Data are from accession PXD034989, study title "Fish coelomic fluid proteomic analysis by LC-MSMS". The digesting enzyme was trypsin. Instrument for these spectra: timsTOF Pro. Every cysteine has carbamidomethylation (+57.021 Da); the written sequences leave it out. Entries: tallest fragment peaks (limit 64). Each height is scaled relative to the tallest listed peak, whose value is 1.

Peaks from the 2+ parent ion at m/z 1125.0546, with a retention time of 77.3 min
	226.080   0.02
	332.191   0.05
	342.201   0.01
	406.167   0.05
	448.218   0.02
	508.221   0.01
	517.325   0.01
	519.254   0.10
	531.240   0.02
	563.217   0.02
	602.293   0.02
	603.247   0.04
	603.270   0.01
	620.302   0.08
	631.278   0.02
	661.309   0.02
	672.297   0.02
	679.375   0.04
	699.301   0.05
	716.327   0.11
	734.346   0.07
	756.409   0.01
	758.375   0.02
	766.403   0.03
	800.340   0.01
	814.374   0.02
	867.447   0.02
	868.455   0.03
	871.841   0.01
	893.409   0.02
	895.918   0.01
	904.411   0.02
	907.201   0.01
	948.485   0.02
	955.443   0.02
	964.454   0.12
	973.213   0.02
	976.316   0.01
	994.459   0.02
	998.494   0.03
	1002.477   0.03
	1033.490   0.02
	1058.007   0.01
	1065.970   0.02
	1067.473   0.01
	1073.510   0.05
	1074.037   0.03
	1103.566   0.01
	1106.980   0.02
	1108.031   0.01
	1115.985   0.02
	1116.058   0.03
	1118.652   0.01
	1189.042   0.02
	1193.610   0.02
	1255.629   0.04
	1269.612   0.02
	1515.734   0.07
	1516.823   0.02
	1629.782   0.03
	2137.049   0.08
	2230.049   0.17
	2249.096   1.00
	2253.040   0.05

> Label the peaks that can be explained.
y3 +ANK at 332.191; y6 +YAL at 679.375; y7 +S at 766.403; y8 +T at 867.447; y9 +M at 998.494; y12 +SVA at 1255.629; y14 +PY at 1515.734; y14 2+ at 758.375; y15 +N at 1629.782; b3 +NQY at 406.167; b4 +L at 519.254; b5 +T at 620.302; b6 +N at 734.346; b8 +PY at 994.459; b2-NH3 at 226.080; b5-H2O at 602.293; b5-NH3 at 603.270; b6-H2O at 716.327; b7-NH3 at 814.374

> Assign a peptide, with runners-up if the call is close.
NQYLTNPYSVAMTSYALANK
Estimated probability: 0.99

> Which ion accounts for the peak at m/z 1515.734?
m/z 1515.734 is assigned as y14, that is, the last 14 residues (PYSVAMTSYALANK), charge 1+.